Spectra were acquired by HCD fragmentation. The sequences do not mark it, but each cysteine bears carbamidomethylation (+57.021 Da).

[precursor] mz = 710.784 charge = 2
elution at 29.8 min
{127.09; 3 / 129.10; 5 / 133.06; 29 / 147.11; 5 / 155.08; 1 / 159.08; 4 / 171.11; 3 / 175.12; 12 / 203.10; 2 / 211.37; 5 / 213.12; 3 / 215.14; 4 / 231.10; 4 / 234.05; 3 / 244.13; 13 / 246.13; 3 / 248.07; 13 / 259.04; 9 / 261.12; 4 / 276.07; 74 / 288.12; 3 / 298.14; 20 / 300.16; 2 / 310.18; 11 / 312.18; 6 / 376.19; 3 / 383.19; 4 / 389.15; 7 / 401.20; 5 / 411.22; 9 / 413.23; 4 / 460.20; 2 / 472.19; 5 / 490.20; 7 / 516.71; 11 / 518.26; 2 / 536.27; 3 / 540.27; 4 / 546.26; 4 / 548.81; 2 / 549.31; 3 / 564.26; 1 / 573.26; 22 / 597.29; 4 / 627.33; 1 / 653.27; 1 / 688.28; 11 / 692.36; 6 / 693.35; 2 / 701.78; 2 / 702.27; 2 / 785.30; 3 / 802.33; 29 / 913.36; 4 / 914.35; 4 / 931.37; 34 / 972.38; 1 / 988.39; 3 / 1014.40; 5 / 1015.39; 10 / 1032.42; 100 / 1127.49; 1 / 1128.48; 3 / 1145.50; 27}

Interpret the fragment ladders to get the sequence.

The precursor appears at m/z 710.784 with charge 2+; its neutral mass is 1419.553 Da.

y series, C-terminal residue first, counted from water plus a proton (19.018):
y1 175.12: +156.10 = R
y2 312.18: +137.06 = H
y3 413.23: +101.05 = T
y4 573.26: +160.03 = C(+57.02)
y5 688.28: +115.02 = D
y6 802.33: +114.05 = N
y7 931.37: +129.04 = E
y8 1032.42: +101.05 = T
y9 1145.50: +113.08 = L/I
Gap between the last y ion and the whole peptide (MH+): 275.06 = tentatively C(+57.02) + D, order unknown

b ladder as read from the N-terminus, with a proton (1.007) as the base:
b2 276.07: +275.06 = tentatively C(+57.02) + D, order unknown
b3 389.15: +113.08 = L/I
b4 490.20: +101.05 = T

That gives (275.06 Da)LTENDCTHR; these steps do not settle the rest. I and L are not distinguished.

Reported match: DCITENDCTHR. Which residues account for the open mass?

Gap 275.06 -> DC(+57.02) (275.058)
Calculated mass 1419.551 Da; observed 1419.553 Da.

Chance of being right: 0.99
Ion assignments: 175.12 y_1 | 312.18 y_2 | 413.23 y_3 | 573.26 y_4 | 688.28 y_5 | 802.33 y_6 | 931.37 y_7 | 1032.42 y_8 | 516.71 y_8 2+ | 1145.50 y_9 | 653.27 y_10 2+ | 276.07 b_2 | 389.15 b_3 | 490.20 b_4 | 785.30 y_6-NH3 | 913.36 y_7-H2O | 914.35 y_7-NH3 | 1014.40 y_8-H2O | 1015.39 y_8-NH3 | 1127.49 y_9-H2O | 1128.48 y_9-NH3 | 472.19 b_4-H2O | 248.07 a_2 | 701.78 precursor-H2O 2+ | 702.27 precursor-NH3 2+ | 203.10 int. TE-CO | 215.14 int. IT | 231.10 int. TE